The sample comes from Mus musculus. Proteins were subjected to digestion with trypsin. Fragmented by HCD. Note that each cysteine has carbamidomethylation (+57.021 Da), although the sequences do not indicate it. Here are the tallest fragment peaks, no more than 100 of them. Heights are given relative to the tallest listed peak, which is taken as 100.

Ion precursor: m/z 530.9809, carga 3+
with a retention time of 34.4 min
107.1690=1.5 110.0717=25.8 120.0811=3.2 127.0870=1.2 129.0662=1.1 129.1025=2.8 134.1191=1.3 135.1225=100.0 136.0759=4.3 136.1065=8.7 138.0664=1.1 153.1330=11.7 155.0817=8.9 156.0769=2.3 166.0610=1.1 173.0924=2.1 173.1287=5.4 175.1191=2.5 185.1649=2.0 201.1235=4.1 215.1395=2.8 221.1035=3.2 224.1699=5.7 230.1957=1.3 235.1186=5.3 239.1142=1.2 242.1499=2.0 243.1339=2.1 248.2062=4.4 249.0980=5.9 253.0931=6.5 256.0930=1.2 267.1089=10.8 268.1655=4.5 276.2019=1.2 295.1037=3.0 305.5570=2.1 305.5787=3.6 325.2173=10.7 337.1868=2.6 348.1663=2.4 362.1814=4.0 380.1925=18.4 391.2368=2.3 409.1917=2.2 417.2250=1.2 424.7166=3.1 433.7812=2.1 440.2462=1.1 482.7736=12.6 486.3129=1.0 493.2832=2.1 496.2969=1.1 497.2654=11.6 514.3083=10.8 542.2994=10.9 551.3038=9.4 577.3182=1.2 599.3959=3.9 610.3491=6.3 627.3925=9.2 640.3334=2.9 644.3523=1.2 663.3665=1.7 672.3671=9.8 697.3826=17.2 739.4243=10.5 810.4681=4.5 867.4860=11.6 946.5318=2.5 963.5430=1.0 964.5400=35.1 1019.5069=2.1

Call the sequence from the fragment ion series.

Neutral precursor mass: 1589.921 Da, from m/z 530.9809 at charge 3+.

y ions read from the C-terminal end; the starting point is water plus a proton (19.018):
y1 153.1330: +134.1152 = K(+6.02)
y2 224.1699: +71.0369 = A
y3 325.2173: +101.0474 = T
y4 440.2462: +115.0289 = D
y5 497.2654: +57.0192 = G
y6 610.3491: +113.0837 = L/I
y7 697.3826: +87.0335 = S
y8 810.4681: +113.0855 = L/I
y9 867.4860: +57.0179 = G
y10 964.5400: +97.0540 = P
From the final y ion to the whole peptide (MH+): 626.39 = an open gap

b ions in order from the N-terminus, measured from a proton (1.007):
b ion 248.2062: +247.1989 = an open gap
b ion 627.3925: +379.1863 = an open gap

Putting the steps together: [gap 247.1989][gap 379.1863]PGLSLGDTAK(+6). This is not a full sequence. Each L may be isoleucine.

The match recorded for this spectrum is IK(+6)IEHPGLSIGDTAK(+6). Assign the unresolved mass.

247.1989 Da is IK(+6), whose residues add up to 247.199.
379.1863 Da is IEH, whose residues add up to 379.186.
Peptide mass: 1589.918 Da (calculated).

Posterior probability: 99%
Peaks accounted for:
ion	m/z
immonium H	110.0717
internal PG-CO	127.0870
y1-H2O	135.1225
y1-NH3	136.1065
y1	153.1330
internal PG	155.0817
internal TA	173.0924
internal LS-CO	173.1287
internal LS	201.1235
internal IE-CO	215.1395
y2	224.1699
b2-H2O	230.1957
internal HP	235.1186
internal EH-CO	239.1142
internal IE	243.1339
b2	248.2062
internal EH-H2O	249.0980
internal EH	267.1089
internal PGL	268.1655
y3	325.2173
internal IEH-H2O	362.1814
internal IEH	380.1925
b7^2	391.2368
y4	440.2462
y10^2	482.7736
y14^3	493.2832
y5	497.2654
internal K(+6)IEH	514.3083
y11-H2O^2	542.2994
y11^2	551.3038
a5	599.3959
y6	610.3491
b5	627.3925
y13-H2O^2	663.3665
y13^2	672.3671
y7	697.3826
y14^2	739.4243
y8	810.4681
y9	867.4860
y10-H2O	946.5318
y10	964.5400